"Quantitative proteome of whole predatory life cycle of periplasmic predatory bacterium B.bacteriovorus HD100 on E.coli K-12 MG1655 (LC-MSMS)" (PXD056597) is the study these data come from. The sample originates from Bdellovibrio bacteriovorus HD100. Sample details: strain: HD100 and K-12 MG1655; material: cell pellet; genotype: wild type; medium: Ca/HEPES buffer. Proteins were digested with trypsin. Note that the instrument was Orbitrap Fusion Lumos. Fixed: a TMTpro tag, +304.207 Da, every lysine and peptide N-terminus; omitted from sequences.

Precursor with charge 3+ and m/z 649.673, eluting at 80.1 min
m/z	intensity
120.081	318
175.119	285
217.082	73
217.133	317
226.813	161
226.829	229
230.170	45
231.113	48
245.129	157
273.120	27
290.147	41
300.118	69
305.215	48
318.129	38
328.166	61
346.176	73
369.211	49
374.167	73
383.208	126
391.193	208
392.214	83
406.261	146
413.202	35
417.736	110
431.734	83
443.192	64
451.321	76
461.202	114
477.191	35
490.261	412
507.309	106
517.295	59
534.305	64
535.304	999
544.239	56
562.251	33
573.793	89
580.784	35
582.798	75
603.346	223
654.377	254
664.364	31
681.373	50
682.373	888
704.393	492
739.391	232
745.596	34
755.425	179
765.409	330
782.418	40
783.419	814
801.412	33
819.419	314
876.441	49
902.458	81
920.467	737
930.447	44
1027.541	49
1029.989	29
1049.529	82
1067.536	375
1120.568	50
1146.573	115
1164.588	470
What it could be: {"TEFTPFTDTLVTDR": "high"}
Formula: C81[13C]7H136N18[15N]2O29 | Share of listed intensity explained: 84% | Bonds covered: 13 of 13 | Taxon: Bdellovibrio bacteriovorus | Residues whose order the peaks leave open: none
Fragment assignments: {"175.119": "y1+", "290.147": "y2+", "391.193": "y3+", "490.261": "y4+", "603.346": "y5+", "704.393": "y6+", "819.419": "y7+", "920.467": "y8+", "1067.536": "y9+", "1164.588": "y10+", "582.798": "y10++", "406.261": "b1+", "535.304": "b2+", "682.373": "b3+", "783.419": "b4+", "1027.541": "b6+", "273.120": "y2-NH3+", "374.167": "y3-NH3+", "801.412": "y7-H2O+", "902.458": "y8-H2O+", "1049.529": "y9-H2O+", "1146.573": "y10-H2O+", "573.793": "y10-H2O++", "517.295": "b2-H2O+", "664.364": "b3-H2O+", "765.409": "b4-H2O+", "507.309": "a2+", "654.377": "a3+", "755.425": "a4+", "217.082": "internal TD", "217.133": "internal PF-CO", "245.129": "internal PF", "300.118": "internal TDT-H2O", "318.129": "internal TDT", "328.166": "internal FTP-H2O", "346.176": "internal FTP", "461.202": "internal PFTD", "562.251": "internal PFTDT", "120.081": "imm. F", "305.215": "cleaved tag"}